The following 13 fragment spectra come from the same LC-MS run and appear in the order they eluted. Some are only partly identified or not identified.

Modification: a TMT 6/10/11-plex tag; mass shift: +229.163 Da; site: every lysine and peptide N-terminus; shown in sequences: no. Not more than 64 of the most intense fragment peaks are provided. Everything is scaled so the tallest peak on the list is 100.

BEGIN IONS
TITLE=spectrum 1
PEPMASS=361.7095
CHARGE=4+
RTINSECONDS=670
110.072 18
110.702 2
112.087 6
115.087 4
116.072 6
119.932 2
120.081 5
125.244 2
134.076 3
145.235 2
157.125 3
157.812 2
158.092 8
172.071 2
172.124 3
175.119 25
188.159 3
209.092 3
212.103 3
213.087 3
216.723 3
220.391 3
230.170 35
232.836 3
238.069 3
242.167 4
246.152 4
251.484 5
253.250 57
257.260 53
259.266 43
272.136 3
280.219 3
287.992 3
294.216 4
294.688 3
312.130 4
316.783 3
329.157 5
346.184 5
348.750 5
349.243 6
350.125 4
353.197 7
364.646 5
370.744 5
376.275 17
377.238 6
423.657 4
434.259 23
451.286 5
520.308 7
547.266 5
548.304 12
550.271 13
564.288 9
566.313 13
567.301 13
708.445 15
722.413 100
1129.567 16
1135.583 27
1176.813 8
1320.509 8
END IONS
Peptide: no confident match

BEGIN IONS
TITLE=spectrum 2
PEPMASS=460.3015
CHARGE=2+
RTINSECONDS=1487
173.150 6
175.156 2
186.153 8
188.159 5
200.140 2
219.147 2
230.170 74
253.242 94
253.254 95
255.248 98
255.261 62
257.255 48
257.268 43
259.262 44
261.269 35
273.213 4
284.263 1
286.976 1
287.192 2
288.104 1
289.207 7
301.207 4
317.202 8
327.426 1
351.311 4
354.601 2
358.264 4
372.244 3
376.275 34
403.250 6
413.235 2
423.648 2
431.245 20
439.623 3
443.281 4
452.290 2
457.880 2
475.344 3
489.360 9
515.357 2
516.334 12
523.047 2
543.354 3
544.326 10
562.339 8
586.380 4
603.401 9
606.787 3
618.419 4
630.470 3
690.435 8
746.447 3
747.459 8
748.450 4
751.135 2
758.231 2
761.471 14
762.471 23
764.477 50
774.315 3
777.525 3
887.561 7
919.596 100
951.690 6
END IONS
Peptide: unassigned

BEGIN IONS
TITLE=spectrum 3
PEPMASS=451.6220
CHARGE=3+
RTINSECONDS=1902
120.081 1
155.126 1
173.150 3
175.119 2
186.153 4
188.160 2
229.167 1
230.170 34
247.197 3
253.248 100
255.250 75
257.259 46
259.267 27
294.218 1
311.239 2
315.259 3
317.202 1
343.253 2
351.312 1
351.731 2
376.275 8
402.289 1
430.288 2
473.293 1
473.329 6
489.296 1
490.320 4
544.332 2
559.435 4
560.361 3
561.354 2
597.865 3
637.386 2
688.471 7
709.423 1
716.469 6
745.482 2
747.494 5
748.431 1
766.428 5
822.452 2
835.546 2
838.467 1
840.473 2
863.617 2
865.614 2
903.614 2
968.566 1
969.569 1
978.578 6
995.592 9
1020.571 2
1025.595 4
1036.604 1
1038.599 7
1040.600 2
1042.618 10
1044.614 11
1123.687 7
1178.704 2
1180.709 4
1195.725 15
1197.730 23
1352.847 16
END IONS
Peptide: unidentified

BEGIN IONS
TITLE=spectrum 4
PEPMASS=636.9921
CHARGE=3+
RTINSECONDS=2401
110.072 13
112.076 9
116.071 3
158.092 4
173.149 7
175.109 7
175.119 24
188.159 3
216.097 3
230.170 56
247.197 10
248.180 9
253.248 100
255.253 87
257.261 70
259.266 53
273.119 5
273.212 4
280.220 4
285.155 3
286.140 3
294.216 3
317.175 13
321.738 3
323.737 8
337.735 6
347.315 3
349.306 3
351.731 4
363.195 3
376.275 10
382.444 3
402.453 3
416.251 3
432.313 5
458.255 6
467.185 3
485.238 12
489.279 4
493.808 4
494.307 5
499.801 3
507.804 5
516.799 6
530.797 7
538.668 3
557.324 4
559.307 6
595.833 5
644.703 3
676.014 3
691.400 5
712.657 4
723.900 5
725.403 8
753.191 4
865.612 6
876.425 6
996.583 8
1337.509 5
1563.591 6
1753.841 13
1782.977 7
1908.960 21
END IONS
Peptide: not identified

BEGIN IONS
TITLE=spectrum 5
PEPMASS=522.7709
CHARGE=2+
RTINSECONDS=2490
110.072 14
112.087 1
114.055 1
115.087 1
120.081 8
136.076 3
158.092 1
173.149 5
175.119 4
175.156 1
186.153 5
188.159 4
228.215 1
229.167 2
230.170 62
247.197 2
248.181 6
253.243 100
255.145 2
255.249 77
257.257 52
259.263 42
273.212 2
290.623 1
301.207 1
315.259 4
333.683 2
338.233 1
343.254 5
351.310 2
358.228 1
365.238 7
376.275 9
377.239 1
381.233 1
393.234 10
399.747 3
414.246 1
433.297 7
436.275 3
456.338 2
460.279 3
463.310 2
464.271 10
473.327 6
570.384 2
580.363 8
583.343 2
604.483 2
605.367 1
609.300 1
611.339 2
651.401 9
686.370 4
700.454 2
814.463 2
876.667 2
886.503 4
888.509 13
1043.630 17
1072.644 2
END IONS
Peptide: unassigned

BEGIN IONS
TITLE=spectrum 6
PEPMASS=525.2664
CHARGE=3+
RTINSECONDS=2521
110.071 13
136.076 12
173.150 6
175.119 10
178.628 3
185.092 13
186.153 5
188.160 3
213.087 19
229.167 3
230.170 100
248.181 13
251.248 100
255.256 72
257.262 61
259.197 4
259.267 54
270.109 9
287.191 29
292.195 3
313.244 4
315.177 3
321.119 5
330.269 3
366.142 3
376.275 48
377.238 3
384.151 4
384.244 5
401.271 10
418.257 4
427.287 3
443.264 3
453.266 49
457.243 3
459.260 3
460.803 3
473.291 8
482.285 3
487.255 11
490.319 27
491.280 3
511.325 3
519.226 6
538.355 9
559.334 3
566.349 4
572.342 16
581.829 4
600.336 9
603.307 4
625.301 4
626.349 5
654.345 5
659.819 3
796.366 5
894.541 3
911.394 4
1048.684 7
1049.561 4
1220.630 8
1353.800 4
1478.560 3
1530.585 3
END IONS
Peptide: no peptide assigned

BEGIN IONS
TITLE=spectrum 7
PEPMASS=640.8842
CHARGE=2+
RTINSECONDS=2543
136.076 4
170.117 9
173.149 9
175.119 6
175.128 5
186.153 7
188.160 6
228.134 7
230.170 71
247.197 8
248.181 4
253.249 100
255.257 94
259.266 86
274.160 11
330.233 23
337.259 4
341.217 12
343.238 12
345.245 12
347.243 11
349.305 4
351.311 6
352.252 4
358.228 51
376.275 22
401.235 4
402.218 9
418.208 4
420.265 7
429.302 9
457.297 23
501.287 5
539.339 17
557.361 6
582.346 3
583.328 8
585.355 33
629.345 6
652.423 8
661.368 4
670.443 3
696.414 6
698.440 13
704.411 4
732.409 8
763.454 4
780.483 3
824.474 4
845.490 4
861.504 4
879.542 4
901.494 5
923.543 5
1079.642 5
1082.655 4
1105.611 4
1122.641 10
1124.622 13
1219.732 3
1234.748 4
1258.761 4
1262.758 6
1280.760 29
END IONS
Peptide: AGVGEVYK
Confidence: tentative, 45%
Other contenders: -
Fragment annotation: 136.076 imm(Y), 230.170 whole tag, 330.233 a2, 358.228 b2, 376.275 y1, 429.302 a3, 457.297 b3, 539.339 y2, 824.474 y5, 923.543 y6, 1280.760 p

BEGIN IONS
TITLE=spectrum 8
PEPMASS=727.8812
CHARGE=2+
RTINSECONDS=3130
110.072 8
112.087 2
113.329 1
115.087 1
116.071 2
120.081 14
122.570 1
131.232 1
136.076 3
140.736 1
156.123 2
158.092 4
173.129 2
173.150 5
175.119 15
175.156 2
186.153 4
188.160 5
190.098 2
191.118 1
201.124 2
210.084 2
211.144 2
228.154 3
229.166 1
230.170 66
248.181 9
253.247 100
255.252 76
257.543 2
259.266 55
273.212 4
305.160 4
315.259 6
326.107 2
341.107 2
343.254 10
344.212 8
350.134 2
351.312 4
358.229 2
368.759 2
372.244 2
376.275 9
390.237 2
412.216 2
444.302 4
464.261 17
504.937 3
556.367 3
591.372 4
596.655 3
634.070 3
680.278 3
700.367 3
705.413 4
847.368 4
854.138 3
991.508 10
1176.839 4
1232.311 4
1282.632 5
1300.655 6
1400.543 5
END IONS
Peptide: LTFNGNDAAFR
Confidence: fair, 75%
Other contenders: -
Fragment annotation: 112.087 imm(R-NH3), 120.081 imm(F), 158.092 y1-NH3, 175.119 y1, 230.170 whole tag, 305.160 y2-NH3, 315.259 a1, 343.254 b1, 444.302 b2, 464.261 y4, 591.372 b3, 705.413 b4, 847.368 y8-NH3, 991.508 b7

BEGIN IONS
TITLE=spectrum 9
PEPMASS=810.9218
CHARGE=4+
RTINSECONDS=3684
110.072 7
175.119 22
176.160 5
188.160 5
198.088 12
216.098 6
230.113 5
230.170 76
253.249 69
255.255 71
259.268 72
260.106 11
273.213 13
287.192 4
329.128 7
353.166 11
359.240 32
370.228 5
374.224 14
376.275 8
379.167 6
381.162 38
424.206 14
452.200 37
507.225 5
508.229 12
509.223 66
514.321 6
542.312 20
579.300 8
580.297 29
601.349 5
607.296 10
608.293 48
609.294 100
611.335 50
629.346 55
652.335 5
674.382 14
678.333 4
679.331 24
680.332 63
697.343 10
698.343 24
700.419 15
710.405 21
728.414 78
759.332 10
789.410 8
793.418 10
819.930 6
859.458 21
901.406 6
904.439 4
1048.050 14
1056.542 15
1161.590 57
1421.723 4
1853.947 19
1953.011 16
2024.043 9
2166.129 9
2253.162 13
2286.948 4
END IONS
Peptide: unknown
Seems to contain ions of: GSPASVMQSAAAVNTATGLVHRDDISDIAR (4+, m/z 810.67): 175.119 y1, 359.240 y3, 374.224 b2, 542.312 b4, 629.346 b5, 674.382 y6, 728.414 b6, 789.410 y7, 859.458 b7, 904.439 y8, 1853.947 y17, 1953.011 y18, 2024.043 y19, 2166.129 y21, 2253.162 y22

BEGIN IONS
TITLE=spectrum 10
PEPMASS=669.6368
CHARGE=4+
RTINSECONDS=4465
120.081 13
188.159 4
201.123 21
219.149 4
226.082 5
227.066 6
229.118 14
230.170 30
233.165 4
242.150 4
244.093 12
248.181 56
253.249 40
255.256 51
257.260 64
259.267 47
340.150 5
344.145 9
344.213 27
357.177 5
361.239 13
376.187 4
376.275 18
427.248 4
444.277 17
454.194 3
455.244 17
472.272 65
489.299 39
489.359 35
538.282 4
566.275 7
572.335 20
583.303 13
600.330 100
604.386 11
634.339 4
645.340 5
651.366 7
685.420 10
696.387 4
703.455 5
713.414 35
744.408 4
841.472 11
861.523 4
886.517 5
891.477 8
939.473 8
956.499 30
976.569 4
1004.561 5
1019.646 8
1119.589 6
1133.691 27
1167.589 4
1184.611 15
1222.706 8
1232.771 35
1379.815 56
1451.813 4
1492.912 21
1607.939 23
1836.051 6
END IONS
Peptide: not identified

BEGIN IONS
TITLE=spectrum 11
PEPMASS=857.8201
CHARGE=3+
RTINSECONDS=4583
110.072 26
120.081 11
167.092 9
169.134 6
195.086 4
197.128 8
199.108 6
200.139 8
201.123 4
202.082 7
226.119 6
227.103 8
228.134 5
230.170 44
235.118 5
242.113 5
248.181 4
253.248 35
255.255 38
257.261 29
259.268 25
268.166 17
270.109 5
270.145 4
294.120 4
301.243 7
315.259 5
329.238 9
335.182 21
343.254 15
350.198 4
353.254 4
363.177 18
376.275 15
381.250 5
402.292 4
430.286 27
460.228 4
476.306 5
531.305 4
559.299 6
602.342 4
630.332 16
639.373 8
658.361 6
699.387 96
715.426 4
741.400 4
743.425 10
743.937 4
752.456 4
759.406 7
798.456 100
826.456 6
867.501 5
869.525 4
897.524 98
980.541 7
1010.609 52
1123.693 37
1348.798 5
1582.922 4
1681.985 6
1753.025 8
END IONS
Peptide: unassigned

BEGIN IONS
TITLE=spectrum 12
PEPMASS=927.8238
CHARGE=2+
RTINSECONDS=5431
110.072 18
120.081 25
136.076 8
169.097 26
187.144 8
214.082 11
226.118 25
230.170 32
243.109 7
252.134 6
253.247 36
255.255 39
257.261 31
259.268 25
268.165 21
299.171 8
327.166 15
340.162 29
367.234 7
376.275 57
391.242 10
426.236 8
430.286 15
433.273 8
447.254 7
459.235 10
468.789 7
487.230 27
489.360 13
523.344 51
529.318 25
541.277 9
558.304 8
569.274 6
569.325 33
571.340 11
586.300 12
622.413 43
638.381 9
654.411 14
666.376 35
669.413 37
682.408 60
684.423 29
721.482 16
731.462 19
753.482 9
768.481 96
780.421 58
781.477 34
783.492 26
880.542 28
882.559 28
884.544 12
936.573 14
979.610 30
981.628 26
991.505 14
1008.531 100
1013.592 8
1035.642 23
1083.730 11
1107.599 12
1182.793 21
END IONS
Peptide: unassigned
Seems to contain ions of: TVPAAVPAVVFLSGGQSEEEASVNLNAINQIK (4+, m/z 928.52): 376.275 y1, 430.286 b2, 489.360 y2, 669.413 b5, 731.462 y4, 768.481 b6, 936.573 b8, 1035.642 b9

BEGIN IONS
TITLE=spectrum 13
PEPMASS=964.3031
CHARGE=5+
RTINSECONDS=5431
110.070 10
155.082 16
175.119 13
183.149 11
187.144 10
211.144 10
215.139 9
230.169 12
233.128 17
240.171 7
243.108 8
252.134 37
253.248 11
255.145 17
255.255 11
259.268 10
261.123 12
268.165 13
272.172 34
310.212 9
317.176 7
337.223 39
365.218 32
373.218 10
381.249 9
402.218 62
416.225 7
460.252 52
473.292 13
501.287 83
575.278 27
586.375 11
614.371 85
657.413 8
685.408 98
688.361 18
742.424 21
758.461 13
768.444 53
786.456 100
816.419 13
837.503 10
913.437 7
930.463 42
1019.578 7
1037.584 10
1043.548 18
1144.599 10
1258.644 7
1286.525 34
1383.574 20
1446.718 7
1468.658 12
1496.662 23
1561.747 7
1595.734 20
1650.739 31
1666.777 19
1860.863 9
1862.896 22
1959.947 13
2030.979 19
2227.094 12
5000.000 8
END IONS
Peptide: no reliable match

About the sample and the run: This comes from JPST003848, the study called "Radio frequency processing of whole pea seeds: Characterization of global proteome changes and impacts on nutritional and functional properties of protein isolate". Organism: Lathyrus oleraceus subsp. oleraceus. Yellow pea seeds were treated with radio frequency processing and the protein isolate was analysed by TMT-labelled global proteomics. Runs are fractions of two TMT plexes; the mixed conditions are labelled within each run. Recorded for this sample: material: seed protein isolate. The peptides come from proteins digested with trypsin. Acquired on Q Exactive.